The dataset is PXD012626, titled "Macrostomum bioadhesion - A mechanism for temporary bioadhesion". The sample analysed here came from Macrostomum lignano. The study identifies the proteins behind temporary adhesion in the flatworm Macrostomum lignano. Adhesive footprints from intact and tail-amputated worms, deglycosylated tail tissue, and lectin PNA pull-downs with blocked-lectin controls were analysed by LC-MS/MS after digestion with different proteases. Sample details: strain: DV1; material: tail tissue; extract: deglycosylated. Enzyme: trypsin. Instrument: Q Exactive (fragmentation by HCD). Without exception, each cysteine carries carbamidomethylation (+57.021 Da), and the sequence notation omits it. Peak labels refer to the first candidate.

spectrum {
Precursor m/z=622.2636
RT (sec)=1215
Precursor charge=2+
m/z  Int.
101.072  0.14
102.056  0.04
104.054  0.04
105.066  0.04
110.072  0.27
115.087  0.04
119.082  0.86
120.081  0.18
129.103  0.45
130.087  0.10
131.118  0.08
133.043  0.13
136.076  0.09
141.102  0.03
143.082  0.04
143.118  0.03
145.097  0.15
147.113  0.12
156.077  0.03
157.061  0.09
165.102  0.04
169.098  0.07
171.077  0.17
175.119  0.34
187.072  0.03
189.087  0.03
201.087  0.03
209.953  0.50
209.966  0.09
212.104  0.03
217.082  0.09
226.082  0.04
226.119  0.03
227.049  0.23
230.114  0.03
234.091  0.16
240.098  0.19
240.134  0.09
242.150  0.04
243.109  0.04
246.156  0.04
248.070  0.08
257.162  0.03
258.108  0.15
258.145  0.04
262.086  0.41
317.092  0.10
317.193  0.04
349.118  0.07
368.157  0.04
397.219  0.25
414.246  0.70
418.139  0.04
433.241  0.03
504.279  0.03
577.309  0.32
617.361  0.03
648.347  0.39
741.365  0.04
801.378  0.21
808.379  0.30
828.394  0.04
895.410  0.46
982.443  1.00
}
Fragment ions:
175.119	y1 +R
246.156	y2 +A
317.193	y3 +A
414.246	y4 +P
577.309	y5 +Y
648.347	y6 +A
808.379	y7 +C
895.410	y8 +S
982.443	y9 +S
262.086	b2 +TC
349.118	b3 +S
397.219	y4-NH3
418.139	b4-H2O
234.091	a2
115.087	internal AA-CO
141.102	internal PA-CO
143.082	internal AA
169.098	internal PA
240.134	internal PAA
248.070	internal CS
133.043	imm C(cam)
136.076	imm Y
ID: TCSSCAYPAAR - near certain, 99%
Molecular formula: C49H78N16O18S2
Calculated monoisotopic mass: 1242.5121 Da
Share of listed intensity explained: 51%
Cleavages seen: 9 of 10
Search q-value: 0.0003
Stretches of unproven order: T1-C2